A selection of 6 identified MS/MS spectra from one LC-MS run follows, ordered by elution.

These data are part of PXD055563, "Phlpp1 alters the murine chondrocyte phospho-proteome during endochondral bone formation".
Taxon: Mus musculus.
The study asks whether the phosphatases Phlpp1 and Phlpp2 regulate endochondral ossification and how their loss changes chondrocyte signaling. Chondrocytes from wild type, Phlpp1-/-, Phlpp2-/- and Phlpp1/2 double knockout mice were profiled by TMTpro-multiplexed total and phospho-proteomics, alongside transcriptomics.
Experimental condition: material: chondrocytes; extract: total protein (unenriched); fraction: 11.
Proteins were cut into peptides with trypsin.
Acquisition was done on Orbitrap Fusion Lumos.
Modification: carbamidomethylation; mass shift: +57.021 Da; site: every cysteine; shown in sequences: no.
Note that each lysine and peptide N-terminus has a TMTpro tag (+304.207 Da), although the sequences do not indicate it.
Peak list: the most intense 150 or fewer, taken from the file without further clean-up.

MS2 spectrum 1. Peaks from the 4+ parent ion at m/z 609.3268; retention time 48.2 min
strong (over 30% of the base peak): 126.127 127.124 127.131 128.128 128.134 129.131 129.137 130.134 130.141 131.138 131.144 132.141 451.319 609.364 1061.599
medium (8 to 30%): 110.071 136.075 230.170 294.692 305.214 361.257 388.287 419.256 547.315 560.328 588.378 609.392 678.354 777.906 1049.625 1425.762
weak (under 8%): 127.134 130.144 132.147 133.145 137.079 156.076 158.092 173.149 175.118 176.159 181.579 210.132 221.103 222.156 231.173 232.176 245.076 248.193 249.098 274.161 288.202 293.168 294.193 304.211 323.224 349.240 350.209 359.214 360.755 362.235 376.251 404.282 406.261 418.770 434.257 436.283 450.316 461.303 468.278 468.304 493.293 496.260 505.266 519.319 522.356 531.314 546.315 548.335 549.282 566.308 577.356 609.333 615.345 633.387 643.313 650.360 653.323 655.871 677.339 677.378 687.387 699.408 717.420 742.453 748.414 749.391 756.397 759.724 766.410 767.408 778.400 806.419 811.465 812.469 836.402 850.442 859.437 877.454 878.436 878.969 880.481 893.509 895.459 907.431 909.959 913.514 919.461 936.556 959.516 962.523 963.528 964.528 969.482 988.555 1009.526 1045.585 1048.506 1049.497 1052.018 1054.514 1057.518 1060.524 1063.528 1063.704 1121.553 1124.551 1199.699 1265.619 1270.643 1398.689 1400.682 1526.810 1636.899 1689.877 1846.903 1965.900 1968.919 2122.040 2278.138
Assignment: NQMAEKDEYEHK (0.99)
Elemental formula: C87[13C]21H171N21[15N]6O33S; Order not fixed by the main ion series: none
Assigned peaks: Imm-H at 110.07 | reporter at 126.13 | reporter at 127.12 | reporter at 127.13 | reporter at 127.13 | reporter at 128.13 | reporter at 128.13 | reporter at 129.13 | reporter at 129.14 | reporter at 130.13 | reporter at 130.14 | reporter at 130.14 | reporter at 131.14 | reporter at 131.14 | reporter at 132.14 | reporter at 132.15 | reporter at 133.15 | Imm-Y at 136.08 | Imm-Y M+1 at 137.08 | y2++ at 294.69 | whole tag at 305.21 | y3-H2O++ at 350.21 | y3++ at 359.21 | b1 at 419.26 | y1 at 451.32 | y5-H2O++ at 496.26 | y5++ at 505.27 | a2 at 519.32 | b2 at 547.32 | y2 at 588.38 | int(AEK) at 633.39 | a3 at 650.36 | b6++ at 655.87 | int(EKD) at 677.38 | b3 at 678.35 | y3-H2O at 699.41 | y3 at 717.42 | int(AEKD) at 748.41 | b4 at 749.39 | b8++ at 777.91 | int(EKDE) at 806.42 | a5 at 850.44 | b9++ at 859.44 | b5 at 878.44 | y9++ at 878.97 | y4 at 880.48 | y5 at 1009.53 | y6 at 1124.55 | b7 at 1425.76 | b10 at 1846.90

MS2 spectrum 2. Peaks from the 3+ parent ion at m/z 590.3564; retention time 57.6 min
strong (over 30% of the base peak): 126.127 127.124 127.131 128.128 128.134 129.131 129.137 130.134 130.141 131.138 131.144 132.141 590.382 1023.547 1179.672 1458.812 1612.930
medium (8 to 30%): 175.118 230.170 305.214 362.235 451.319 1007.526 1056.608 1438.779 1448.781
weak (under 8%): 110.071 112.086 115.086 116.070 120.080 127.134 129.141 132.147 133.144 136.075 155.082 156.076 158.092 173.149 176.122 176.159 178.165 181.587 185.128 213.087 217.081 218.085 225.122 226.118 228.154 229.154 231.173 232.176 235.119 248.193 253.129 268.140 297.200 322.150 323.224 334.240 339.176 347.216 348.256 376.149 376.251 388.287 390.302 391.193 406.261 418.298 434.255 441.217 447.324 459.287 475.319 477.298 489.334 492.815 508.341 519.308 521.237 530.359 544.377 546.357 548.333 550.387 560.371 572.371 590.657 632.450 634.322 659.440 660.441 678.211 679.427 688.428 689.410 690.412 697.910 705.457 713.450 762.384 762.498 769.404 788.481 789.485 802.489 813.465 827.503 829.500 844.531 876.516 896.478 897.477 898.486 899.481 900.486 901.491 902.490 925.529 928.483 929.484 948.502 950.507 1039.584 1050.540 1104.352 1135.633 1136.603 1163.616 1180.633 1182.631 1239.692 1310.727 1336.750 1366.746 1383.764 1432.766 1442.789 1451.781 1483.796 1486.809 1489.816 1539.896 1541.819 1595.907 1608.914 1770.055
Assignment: ALAQRPDYVK (0.90)
Elemental formula: C68[13C]14H135N17[15N]4O21; Order not fixed by the main ion series: P6-D7
Assigned peaks: Imm-R-NH3 at 112.09 | reporter at 126.13 | reporter at 127.12 | reporter at 127.13 | reporter at 127.13 | reporter at 128.13 | reporter at 128.13 | reporter at 129.13 | reporter at 129.14 | reporter at 129.14 | reporter at 130.13 | reporter at 130.14 | reporter at 131.14 | reporter at 131.14 | reporter at 132.14 | reporter at 132.15 | reporter at 133.14 | Imm-Y at 136.08 | whole tag at 305.21 | a1 at 348.26 | b1 at 376.25 | y1 at 451.32 | b2 at 489.33 | y2 at 550.39 | b3 at 560.37 | b4 at 688.43 | y3 at 713.45 | b5-NH3 at 827.50 | b5 at 844.53 | y5 at 925.53 | b7-NH3 at 1039.58 | b7 at 1056.61

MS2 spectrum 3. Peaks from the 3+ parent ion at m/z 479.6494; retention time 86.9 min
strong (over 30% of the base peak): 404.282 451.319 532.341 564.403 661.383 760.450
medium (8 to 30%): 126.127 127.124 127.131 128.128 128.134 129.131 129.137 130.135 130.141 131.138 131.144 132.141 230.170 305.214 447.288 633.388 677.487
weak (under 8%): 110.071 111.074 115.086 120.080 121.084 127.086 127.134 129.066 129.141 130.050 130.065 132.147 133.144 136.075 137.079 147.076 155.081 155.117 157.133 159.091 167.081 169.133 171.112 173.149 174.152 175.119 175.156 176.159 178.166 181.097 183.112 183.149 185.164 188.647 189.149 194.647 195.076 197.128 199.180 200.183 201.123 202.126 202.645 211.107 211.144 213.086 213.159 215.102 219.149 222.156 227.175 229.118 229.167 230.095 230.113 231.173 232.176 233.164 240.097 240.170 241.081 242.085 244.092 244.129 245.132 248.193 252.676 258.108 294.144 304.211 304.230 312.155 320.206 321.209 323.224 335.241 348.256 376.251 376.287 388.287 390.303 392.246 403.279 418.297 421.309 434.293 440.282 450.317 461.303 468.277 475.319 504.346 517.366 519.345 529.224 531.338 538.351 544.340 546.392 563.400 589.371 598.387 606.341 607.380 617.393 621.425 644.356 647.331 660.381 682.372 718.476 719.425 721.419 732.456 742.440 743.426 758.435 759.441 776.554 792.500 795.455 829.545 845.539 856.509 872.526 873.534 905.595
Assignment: VQEVLLK (0.99)
Elemental formula: C54[13C]14H119N11[15N]4O17; Order not fixed by the main ion series: none
Assigned peaks: reporter at 126.13 | reporter at 127.12 | reporter at 127.13 | reporter at 127.13 | reporter at 128.13 | reporter at 128.13 | reporter at 129.13 | reporter at 129.14 | reporter at 129.14 | reporter at 130.14 | reporter at 130.14 | reporter at 131.14 | reporter at 131.14 | reporter at 132.14 | reporter at 132.15 | reporter at 133.14 | int(VL-CO) at 185.16 | int(LL-CO) at 199.18 | int(LL-CO) M+1 at 200.18 | int(EV-CO) at 201.12 | int(EV-CO) M+1 at 202.13 | int(EV-H2O) at 211.11 | int(VL) at 213.16 | int(LL) at 227.18 | int(EV) at 229.12 | int(QE-CO) at 230.11 | int(QE-H2O) at 240.10 | int(QE) at 258.11 | whole tag at 305.21 | a1 at 376.29 | b1 at 404.28 | y1-NH3 at 434.29 | y1 at 451.32 | a2 at 504.35 | b2 at 532.34 | y2-H2O at 546.39 | y2 at 564.40 | a3 at 633.39 | b3-NH3 at 644.36 | b3 at 661.38 | y3 at 677.49 | a4 at 732.46 | b4-H2O at 742.44 | b4-NH3 at 743.43 | b4 at 760.45 | y4 at 776.55 | a5 at 845.54 | b5-NH3 at 856.51 | b5 at 873.53 | y5 at 905.60

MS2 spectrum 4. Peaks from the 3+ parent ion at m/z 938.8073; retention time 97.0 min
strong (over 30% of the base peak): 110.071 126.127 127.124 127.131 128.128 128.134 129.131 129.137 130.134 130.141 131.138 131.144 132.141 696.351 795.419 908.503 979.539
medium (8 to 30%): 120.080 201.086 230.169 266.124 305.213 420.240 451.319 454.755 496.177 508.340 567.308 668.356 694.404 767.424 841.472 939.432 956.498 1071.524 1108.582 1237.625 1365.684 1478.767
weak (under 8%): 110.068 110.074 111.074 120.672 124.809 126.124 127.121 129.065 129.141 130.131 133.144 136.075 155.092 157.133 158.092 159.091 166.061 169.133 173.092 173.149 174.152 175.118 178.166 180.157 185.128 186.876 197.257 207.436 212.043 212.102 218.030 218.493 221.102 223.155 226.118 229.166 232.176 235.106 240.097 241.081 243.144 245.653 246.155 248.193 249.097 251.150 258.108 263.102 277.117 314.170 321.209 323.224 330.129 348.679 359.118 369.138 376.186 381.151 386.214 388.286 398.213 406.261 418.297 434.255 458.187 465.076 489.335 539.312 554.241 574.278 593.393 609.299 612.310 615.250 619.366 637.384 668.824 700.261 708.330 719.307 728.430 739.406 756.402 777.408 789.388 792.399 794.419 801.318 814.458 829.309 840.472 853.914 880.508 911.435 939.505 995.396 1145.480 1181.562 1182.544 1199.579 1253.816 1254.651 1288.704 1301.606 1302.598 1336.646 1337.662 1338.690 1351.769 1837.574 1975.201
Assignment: DFEVIAEEQIHQDDFGEGK (0.99)
Elemental formula: C112[13C]14H190N26[15N]4O42; Order not fixed by the main ion series: none
Assigned peaks: Imm-H at 110.07 | Imm-H M+1 at 111.07 | Imm-F at 120.08 | reporter at 126.12 | reporter at 126.13 | reporter at 127.12 | reporter at 127.12 | reporter at 127.13 | reporter at 128.13 | reporter at 128.13 | reporter at 129.13 | reporter at 129.14 | reporter at 129.14 | reporter at 130.13 | reporter at 130.13 | reporter at 130.14 | reporter at 131.14 | reporter at 131.14 | reporter at 132.14 | reporter at 133.14 | int(IA-CO) at 157.13 | int(AE-CO) at 173.09 | int(IA) at 185.13 | int(AE) at 201.09 | int(IH-CO) at 223.16 | int(DF-CO) at 235.11 | int(EQ-H2O) at 240.10 | int(IH) at 251.15 | int(EQ) at 258.11 | int(DF) at 263.10 | int(HQ) at 266.12 | int(FE) at 277.12 | whole tag at 305.21 | int(IAE) at 314.17 | int(AEE) at 330.13 | int(QDD) at 359.12 | int(FEV) at 376.19 | int(HQD) at 381.15 | b1 at 420.24 | y1 at 451.32 | int(AEEQ) at 458.19 | int(HQDD) at 496.18 | y2 at 508.34 | a2 at 539.31 | b2 at 567.31 | y3-H2O at 619.37 | y3 at 637.38 | a3 at 668.36 | y9++ at 668.82 | y4 at 694.40 | b3 at 696.35 | a4 at 767.42 | b4-H2O at 777.41 | b4 at 795.42 | y5 at 841.47 | y12++ at 853.91 | a5 at 880.51 | b5 at 908.50 | y6 at 956.50 | b6 at 979.54 | y7 at 1071.52 | b7 at 1108.58 | y8-H2O at 1181.56 | b18++ at 1182.54 | y8 at 1199.58 | b8 at 1237.63 | y9 at 1336.65 | b9 at 1365.68 | b10 at 1478.77

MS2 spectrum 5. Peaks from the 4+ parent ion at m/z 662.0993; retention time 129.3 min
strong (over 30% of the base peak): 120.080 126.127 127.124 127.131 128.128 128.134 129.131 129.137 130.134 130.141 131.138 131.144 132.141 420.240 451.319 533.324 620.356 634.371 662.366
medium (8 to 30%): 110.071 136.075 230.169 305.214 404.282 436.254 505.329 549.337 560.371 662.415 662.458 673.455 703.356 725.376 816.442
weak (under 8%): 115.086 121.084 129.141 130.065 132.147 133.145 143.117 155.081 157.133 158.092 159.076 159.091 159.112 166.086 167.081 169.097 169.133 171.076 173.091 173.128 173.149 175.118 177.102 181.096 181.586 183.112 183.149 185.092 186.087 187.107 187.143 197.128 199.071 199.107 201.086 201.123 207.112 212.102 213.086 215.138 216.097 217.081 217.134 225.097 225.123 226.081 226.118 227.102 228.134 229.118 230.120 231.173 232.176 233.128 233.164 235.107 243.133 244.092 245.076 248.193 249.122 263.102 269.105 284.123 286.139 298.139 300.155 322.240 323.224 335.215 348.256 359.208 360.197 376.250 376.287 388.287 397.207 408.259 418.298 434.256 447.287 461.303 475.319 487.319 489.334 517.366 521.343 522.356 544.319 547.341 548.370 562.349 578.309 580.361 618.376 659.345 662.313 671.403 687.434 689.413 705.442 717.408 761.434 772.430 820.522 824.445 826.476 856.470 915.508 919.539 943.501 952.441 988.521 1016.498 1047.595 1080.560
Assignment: VTDPVGDIVSFMHSFEEK (0.99)
Elemental formula: C107[13C]14H187N23[15N]4O36S; Order not fixed by the main ion series: V5-D7, I8-M12, F15-E16
Assigned peaks: Imm-H at 110.07 | Imm-F at 120.08 | Imm-F M+1 at 121.08 | reporter at 126.13 | reporter at 127.12 | reporter at 127.13 | reporter at 128.13 | reporter at 128.13 | reporter at 129.13 | reporter at 129.14 | reporter at 129.14 | reporter at 130.13 | reporter at 130.14 | reporter at 131.14 | reporter at 131.14 | reporter at 132.14 | reporter at 132.15 | reporter at 133.15 | int(GDI) at 286.14 | whole tag at 305.21 | a1 at 376.29 | b1 at 404.28 | y1 at 451.32 | b2-H2O at 487.32 | b2 at 505.33 | y2-H2O at 562.35 | y2 at 580.36 | b3 at 620.36 | a4 at 689.41 | b4 at 717.41 | y4 at 856.47 | y5 at 943.50 | b7 at 988.52 | y6 at 1080.56

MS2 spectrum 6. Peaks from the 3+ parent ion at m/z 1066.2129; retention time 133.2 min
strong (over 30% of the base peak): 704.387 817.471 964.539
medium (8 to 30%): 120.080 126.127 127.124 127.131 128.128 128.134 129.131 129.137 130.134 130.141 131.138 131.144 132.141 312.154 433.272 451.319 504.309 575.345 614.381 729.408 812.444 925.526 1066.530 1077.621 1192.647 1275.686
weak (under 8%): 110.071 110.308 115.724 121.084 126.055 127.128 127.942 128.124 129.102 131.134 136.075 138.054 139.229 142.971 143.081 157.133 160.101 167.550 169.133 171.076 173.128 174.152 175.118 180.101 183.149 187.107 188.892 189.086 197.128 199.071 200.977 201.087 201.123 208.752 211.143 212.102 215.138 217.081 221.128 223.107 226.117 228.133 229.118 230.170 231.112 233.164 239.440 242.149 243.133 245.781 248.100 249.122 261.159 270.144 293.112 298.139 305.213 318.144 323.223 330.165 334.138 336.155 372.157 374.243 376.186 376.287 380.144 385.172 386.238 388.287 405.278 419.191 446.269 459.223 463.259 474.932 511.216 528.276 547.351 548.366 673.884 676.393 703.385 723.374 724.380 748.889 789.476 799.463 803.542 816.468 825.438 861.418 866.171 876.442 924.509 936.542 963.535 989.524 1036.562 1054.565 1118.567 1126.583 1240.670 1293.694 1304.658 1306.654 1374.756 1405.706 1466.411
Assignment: QAAELFLDTVSTFTSYELM(ox)DYK (0.99)
Elemental formula: C133[13C]14H224N26[15N]4O46S; Order not fixed by the main ion series: V10-Y16
Assigned peaks: Imm-F at 120.08 | Imm-F M+1 at 121.08 | reporter at 126.13 | reporter at 127.12 | reporter at 127.13 | reporter at 127.13 | reporter at 128.12 | reporter at 128.13 | reporter at 128.13 | reporter at 129.13 | reporter at 129.14 | reporter at 130.13 | reporter at 130.14 | reporter at 131.13 | reporter at 131.14 | reporter at 131.14 | reporter at 132.14 | Imm-Y at 136.08 | int(AA) at 143.08 | int(ST-H2O) at 171.08 | int(TV-CO) at 173.13 | int(VS) at 187.11 | int(ST) at 189.09 | int(DT-H2O) at 199.07 | int(AE) at 201.09 | int(TV) at 201.12 | int(EL-CO) at 215.14 | int(DT) at 217.08 | int(TF-CO) at 221.13 | int(LD) at 229.12 | int(TF-H2O) at 231.11 | int(LF-CO) at 233.16 | int(EL) at 243.13 | int(TF) at 249.12 | int(LF) at 261.16 | int(YE) at 293.11 | whole tag at 305.21 | int(LDT-H2O) at 312.15 | int(STF-H2O) at 318.14 | int(LDT) at 330.17 | int(STF) at 336.16 | int(LFL) at 374.24 | int(FLD) at 376.19 | int(SYE) at 380.14 | a1 at 405.28 | b1 at 433.27 | y1 at 451.32 | b2 at 504.31 | a3 at 547.35 | b3 at 575.35 | y2 at 614.38 | a4 at 676.39 | b4 at 704.39 | y3 at 729.41 | a5 at 789.48 | b5-H2O at 799.46 | y4-CH4SO at 812.44 | b5 at 817.47 | y4 at 876.44 | y5-CH4SO at 925.53 | a6 at 936.54 | b6 at 964.54 | y5 at 989.52 | y6-CH4SO at 1054.57 | b7 at 1077.62 | y6 at 1118.57 | b8 at 1192.65 | b9-H2O at 1275.69 | b9 at 1293.69 | y8-CH4SO at 1304.66 | b10-H2O at 1374.76 | y9-CH4SO at 1405.71